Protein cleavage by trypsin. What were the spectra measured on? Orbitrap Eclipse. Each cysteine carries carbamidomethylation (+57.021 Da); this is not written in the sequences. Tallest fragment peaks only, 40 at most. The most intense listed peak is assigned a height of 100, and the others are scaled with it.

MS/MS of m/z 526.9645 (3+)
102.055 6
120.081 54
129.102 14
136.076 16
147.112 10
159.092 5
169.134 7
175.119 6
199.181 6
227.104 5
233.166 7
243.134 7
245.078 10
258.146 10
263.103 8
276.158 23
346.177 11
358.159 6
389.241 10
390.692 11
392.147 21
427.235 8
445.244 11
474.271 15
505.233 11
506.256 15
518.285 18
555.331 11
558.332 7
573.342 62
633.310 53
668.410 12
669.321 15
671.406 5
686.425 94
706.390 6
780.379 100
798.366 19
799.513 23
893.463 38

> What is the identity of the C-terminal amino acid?
Lysine, i.e. K.

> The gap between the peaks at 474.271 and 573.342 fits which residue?
Peak-to-peak difference 99.071; matches valine (V), residue mass 99.068.

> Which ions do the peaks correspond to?
y1 +K	147.112
y2 +E	276.158
y3 +I	389.241
y4 +E	518.285
y5 +D	633.310
y6 +F	780.379
y6^2	390.692
y7 +L	893.463
b4	474.271
b5 +V	573.342
b6 +L	686.425
b7 +L	799.513
y1-H2O	129.102
y2-H2O	258.146
b5-H2O	555.331
b6-H2O	668.410
int(EI)	243.134
int(DE)	245.078
int(FD)	263.103
int(PFT)	346.177
int(DEI)	358.159
int(FDE)	392.147
int(PFTV)	445.244
int(LFDE)	505.233
int(PFTVL)	558.332
immonium E	102.055
immonium F	120.081

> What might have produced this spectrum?
KPFTVLLFDEIEK
Est. probability: 0.99

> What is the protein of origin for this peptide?
Chaperone clp, putative (TGME49_302000, S8EMK0), residues 550 to 562.

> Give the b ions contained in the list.
b4, b5, b6 and b7.

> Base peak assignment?
The peak at m/z 780.379 is y6: the last 6 residues (FDEIEK), charge 1+.

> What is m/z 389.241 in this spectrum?
m/z: 389.241 | Ion: y3 | Description: the last 3 residues (IEK), charge 1+